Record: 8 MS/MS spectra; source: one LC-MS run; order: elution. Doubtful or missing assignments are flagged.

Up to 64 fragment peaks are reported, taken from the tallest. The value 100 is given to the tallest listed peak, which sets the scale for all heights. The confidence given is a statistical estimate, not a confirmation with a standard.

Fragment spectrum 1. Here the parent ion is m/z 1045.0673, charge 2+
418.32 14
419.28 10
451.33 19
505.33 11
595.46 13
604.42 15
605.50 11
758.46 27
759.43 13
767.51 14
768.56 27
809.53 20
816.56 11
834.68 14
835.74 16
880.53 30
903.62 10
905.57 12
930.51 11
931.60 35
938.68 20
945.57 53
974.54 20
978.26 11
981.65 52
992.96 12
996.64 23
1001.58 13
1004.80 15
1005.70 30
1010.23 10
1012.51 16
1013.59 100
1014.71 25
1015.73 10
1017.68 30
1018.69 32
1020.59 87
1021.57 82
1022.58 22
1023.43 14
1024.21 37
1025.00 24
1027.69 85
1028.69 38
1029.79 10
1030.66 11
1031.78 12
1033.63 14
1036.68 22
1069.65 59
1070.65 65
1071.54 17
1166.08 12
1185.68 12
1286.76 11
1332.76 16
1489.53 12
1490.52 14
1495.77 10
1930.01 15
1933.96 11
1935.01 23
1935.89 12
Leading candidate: [TMTpro]-GITEEADPTIYSGK[TMTpro], probability 70%
Peak assignments:
m/z 451.33: y1
m/z 595.46: y3
m/z 758.46: y4
m/z 759.43: y4 isotope
m/z 816.56: b5-H2O
m/z 834.68: b5
m/z 905.57: b6
m/z 1020.59: b7
m/z 1069.65: y7
m/z 1495.77: y11-H2O

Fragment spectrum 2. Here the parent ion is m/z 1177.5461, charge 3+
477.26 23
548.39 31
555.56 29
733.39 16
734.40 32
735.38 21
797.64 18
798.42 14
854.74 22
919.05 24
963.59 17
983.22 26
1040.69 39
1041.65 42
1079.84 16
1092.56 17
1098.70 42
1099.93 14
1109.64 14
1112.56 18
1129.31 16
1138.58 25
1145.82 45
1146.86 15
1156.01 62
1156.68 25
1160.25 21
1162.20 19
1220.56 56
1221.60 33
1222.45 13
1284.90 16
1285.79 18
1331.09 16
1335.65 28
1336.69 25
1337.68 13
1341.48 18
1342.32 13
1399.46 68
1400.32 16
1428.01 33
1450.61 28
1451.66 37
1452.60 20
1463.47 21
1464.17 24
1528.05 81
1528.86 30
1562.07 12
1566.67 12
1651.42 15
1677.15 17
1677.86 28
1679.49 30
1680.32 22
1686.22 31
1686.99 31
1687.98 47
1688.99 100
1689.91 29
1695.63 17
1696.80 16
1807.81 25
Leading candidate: no confident match

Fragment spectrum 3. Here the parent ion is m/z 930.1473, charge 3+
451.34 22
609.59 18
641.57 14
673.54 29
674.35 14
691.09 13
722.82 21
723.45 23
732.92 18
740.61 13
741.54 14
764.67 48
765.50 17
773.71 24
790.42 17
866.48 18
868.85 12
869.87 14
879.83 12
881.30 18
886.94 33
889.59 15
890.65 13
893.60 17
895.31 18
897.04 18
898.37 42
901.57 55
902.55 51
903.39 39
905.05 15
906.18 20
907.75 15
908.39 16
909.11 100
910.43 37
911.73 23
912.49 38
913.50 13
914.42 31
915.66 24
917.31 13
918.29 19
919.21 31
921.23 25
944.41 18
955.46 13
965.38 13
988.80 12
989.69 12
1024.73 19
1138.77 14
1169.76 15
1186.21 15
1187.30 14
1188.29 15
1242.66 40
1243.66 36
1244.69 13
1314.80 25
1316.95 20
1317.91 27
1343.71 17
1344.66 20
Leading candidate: unassigned

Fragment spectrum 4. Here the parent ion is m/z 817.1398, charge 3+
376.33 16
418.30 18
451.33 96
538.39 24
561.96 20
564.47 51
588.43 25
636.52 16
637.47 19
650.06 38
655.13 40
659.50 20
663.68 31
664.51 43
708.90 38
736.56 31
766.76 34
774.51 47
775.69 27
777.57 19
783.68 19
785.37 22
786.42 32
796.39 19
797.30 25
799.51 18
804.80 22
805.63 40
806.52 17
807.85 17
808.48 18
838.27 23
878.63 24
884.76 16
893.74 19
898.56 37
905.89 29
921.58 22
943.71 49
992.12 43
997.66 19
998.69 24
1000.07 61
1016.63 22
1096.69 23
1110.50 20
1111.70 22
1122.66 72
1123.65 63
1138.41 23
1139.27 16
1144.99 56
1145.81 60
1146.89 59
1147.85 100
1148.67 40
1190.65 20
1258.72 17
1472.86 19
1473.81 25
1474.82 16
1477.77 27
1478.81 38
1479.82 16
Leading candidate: [TMTpro]-ILQ[Deamidated]DIASGSHPFSQVLK[TMTpro], probability 45%
Peak assignments:
m/z 418.30: b1
m/z 451.33: y1
m/z 561.96: y7++
m/z 564.47: y2
m/z 663.68: y3
m/z 664.51: b10++
m/z 777.57: b12-H2O++
m/z 786.42: b12++
m/z 838.27: y13++
m/z 878.63: y5
m/z 943.71: b15++
m/z 1000.07: b16++
m/z 1016.63: y16++
m/z 1122.66: y7
m/z 1123.65: y7 isotope
m/z 1190.65: b9
m/z 1473.81: y11-NH3
m/z 1474.82: y11-NH3 isotope

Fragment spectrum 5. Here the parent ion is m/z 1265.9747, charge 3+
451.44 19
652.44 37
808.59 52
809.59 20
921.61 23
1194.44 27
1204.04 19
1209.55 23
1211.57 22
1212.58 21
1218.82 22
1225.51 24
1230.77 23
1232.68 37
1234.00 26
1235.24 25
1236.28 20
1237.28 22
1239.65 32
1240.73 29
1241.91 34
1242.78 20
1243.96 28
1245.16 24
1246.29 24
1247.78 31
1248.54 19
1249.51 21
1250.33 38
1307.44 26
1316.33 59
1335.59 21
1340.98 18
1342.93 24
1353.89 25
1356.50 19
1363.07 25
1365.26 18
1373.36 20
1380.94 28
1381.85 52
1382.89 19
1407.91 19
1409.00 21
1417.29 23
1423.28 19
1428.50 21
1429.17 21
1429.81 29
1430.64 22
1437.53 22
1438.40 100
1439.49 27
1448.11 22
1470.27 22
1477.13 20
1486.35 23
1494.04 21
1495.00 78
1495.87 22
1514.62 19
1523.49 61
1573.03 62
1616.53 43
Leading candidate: [TMTpro]-GDGTQNSANPSPSGGDSALSGELSASLPGLLSDK[TMTpro] at M+1, probability 20%; [TMTpro]-GDGTQN[Deamidated]SANPSPSGGDSALSGELSASLPGLLSDK[TMTpro], probability 15%; [TMTpro]-GDGTQNSAN[Deamidated]PSPSGGDSALSGELSASLPGLLSDK[TMTpro], probability 15%
Deamidation and a 13C precursor both add about 1 Da.
Peak assignments (top candidate):
m/z 451.44: y1
m/z 1237.28: b24-H2O++
m/z 1246.29: b24++
m/z 1316.33: b26-H2O++
m/z 1380.94: y26++
m/z 1381.85: b27++

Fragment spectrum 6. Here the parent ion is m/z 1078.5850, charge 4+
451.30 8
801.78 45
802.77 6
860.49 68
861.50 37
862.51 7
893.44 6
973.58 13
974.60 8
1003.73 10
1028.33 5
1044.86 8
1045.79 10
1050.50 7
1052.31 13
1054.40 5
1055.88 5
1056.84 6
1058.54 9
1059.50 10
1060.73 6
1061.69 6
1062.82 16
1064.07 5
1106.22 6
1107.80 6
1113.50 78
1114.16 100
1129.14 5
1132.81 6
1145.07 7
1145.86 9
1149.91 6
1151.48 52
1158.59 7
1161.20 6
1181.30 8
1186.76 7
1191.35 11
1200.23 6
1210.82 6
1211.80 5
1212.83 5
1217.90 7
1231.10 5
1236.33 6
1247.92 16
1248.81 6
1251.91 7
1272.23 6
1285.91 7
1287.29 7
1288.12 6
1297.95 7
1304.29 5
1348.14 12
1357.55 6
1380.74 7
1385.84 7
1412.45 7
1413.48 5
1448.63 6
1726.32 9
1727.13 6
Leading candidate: [TMTpro]-FPPQTWLSALRPSGPALSGLLSLEAEENALPGFAEALR at M+1, probability 90%
Bond coverage: 10 of 37
From protein: Phosphopantothenate--cysteine ligase (PPCS, Q9HAB8)
Protein's organism: Homo sapiens
Peak assignments:
m/z 801.78: b11++
m/z 860.49: y8
m/z 861.50: y8 isotope
m/z 973.58: y9
m/z 974.60: y9 isotope
m/z 1050.50: y20++
m/z 1062.82: b17++
m/z 1106.22: b18++
m/z 1158.59: y11
m/z 1191.35: b20++
m/z 1247.92: b21++
m/z 1348.14: b23++
m/z 1412.45: b24++
m/z 1726.32: b30++

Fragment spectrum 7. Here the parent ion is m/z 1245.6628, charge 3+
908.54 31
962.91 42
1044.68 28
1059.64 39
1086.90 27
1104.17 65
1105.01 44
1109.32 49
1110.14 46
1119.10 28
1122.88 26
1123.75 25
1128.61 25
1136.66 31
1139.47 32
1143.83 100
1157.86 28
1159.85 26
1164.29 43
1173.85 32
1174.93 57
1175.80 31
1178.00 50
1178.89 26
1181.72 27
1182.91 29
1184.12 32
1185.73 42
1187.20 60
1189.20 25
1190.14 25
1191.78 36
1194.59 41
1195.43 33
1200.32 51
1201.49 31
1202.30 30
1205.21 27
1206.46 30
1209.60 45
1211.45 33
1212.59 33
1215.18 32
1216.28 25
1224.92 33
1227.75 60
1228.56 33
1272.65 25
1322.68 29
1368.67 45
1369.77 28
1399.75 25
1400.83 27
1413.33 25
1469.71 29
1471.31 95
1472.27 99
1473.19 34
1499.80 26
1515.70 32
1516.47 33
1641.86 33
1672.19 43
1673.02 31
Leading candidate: [TMTpro]-SPSEPQEPLVQDLQAAVAAVQSAVHELLEFAR at M+1, probability 15%; [TMTpro]-SPSEPQEPLVQDLQ[Deamidated]AAVAAVQSAVHELLEFAR, probability 10%; [TMTpro]-SPSEPQEPLVQDLQAAVAAVQ[Deamidated]SAVHELLEFAR, probability 5%
Peak assignments (top candidate):
m/z 1059.64: b7
m/z 1128.61: a8
m/z 1184.12: y22++
m/z 1368.67: b10
m/z 1369.77: b10 isotope
m/z 1399.75: y12
m/z 1400.83: y12 isotope
m/z 1515.70: y28++
m/z 1672.19: y31++

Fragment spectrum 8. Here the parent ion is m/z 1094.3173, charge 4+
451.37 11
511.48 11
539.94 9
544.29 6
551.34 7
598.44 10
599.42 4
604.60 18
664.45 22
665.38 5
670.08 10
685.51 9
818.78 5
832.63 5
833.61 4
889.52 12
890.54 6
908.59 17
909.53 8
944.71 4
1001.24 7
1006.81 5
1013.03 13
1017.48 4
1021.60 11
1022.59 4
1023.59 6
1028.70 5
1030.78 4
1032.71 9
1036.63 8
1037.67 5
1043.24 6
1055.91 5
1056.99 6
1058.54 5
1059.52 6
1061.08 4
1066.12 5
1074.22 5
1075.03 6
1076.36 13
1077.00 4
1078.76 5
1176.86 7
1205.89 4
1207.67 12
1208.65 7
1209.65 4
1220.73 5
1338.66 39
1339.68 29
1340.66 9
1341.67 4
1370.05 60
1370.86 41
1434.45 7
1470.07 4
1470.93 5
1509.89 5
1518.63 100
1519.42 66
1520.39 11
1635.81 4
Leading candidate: [TMTpro]-MDIPFLGEMPAEPMTIDELYELVVDAIFGFSFK[TMTpro] at M+1, probability 99%
Bond coverage: 16 of 32
From protein: NAD(P)H-hydrate epimerase (NAXE, Q8NCW5)
Protein's organism: Homo sapiens
Peak assignments:
m/z 451.37: y1
m/z 511.48: b6++
m/z 539.94: b7++
m/z 551.34: b2
m/z 598.44: y2
m/z 599.42: y2 isotope
m/z 604.60: b8++
m/z 664.45: b3
m/z 665.38: b3 isotope
m/z 670.08: b9++
m/z 685.51: y3
m/z 832.63: y4
m/z 889.52: y5
m/z 908.59: b5
m/z 909.53: b5 isotope
m/z 1021.60: b6
m/z 1022.59: b6 isotope
m/z 1036.63: y6
m/z 1037.67: y6 isotope
m/z 1078.76: b7
m/z 1207.67: b8
m/z 1208.65: b8 isotope
m/z 1220.73: y8
m/z 1338.66: b9
m/z 1339.68: b9 isotope
m/z 1370.05: y21++
m/z 1434.45: y22++
m/z 1518.63: y24++
m/z 1635.81: b12

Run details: Sample from Homo sapiens. HEK293T cells were subjected to Torin1 treatment or withdrawal of single amino acids, and newly synthesized proteins were labelled with azidohomoalanine, enriched on streptavidin and quantified by TMTpro 16plex. Trypsin digestion with RapiGest, TMTpro 16plex labelling, C18 SPE, Accucore150 column 180 min gradient, Orbitrap Fusion Lumos, MS3 TMT with real-time search. Sample details: strain: HEK293T; material: cultured cells; extract: AHA-labelled newly synthesized proteins, streptavidin enrichment. Digestion protease: trypsin. Fragmentation by CID; spectra measured on Orbitrap Fusion Lumos. Fragment tolerance: 0.5 m/z.